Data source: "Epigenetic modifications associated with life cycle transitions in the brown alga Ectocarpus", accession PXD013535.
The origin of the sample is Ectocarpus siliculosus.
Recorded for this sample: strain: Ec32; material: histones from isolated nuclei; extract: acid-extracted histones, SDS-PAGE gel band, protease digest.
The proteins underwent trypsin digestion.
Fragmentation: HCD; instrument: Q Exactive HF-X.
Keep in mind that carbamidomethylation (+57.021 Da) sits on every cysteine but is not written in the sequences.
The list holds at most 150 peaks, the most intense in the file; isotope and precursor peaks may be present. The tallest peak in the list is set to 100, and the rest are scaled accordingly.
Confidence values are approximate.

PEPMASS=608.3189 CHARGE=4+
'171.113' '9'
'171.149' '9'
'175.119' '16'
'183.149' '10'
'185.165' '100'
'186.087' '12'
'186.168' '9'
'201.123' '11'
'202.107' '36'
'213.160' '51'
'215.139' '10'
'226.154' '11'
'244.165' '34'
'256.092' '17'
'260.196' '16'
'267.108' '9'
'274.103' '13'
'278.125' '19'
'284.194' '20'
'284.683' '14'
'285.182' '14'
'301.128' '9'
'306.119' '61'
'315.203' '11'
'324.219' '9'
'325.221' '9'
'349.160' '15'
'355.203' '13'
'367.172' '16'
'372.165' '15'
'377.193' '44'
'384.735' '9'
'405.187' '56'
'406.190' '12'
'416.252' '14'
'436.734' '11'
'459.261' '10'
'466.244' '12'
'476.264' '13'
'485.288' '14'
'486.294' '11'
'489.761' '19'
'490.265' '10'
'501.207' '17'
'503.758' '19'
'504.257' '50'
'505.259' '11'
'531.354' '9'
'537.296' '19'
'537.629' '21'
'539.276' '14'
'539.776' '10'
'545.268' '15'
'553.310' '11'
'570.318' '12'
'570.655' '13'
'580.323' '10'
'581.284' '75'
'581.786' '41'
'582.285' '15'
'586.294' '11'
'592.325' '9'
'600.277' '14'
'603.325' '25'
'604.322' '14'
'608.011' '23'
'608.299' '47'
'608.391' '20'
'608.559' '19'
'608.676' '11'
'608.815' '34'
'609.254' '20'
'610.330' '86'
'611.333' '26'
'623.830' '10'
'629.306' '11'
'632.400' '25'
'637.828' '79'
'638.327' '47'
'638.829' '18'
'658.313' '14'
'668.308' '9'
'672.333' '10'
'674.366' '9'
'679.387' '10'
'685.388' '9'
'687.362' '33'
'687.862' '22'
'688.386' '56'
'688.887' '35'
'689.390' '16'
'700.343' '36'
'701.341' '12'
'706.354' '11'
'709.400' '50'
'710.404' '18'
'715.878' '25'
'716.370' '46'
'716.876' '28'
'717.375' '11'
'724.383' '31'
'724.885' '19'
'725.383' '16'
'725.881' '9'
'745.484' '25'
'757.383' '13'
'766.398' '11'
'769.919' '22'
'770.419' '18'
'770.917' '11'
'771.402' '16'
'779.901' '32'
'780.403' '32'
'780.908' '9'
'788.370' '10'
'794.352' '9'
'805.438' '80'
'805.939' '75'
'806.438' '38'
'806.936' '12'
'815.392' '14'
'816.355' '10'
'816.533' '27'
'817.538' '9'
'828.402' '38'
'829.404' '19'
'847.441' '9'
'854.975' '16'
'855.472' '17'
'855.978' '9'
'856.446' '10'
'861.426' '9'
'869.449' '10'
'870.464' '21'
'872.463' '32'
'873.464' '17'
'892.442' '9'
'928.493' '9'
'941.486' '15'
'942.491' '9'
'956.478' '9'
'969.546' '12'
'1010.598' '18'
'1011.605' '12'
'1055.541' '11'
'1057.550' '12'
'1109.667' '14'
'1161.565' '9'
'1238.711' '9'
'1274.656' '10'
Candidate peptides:
1. [-17.0265]-QGHVVVATRDDLVGQYVGHTAPK, 99%
PTMs: cyclisation to pyroglutamate on the N-terminus
Error: +0.5 ppm
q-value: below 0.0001
Source protein: CbbX protein (cbbX, D8LPQ0)
Taxon: Ectocarpus siliculosus
Observed mass: 2429.246 Da
Interpreted peaks: 610.330 [y(6)], 637.828 [b(12)++], 581.284 [b(11)++], 306.119 [b(3)], 405.187 [b(4)], 504.257 [b(5)], 709.400 [y(7)], 638.327 [b(12)++ iso1], 377.193 [a(4)], 581.786 [b(11)++ iso1], 244.165 [y(2)], 687.362 [b(13)++], 780.403 [b(15)++ iso1], 872.463 [y(8)], 779.901 [b(15)++], 611.333 [y(6) iso1], 603.325 [b(6)], 715.878 [b(14)++], 687.862 [b(13)++ iso1], 278.125 [a(3)], 710.404 [y(7) iso1], 638.829 [b(12)++ iso2], 873.464 [y(8) iso1], 367.172 [int(GHTA)], 582.285 [b(11)++ iso2], 416.252 [y(4)], 604.322 [b(6) iso1], 476.264 [a(5)], 355.203 [y(7)++], 406.190 [b(4) iso1], 1057.550 [y(10)], 315.203 [y(3)], 505.259 [b(5) iso1], 436.734 [y(8)++], 553.310 [y(5)], 226.154 [y(2)-H2O], 1274.656 [b(12)], 780.908 [b(15)++ iso2], 1161.565 [b(11)], 592.325 [y(6)-H2O], 674.366 [b(7)], 861.426 [b(16)++]
Probable co-eluting peptide: LVAYHEVGHALTGTLLK [z=3] - 213.160 [b(2)], 260.196 [y(2)], 531.354 [y(5)], 632.400 [y(6)], 745.484 [y(7)], 869.449 [b(8)], 1010.598 [y(10)], 1109.667 [y(11)], 1238.711 [y(12)]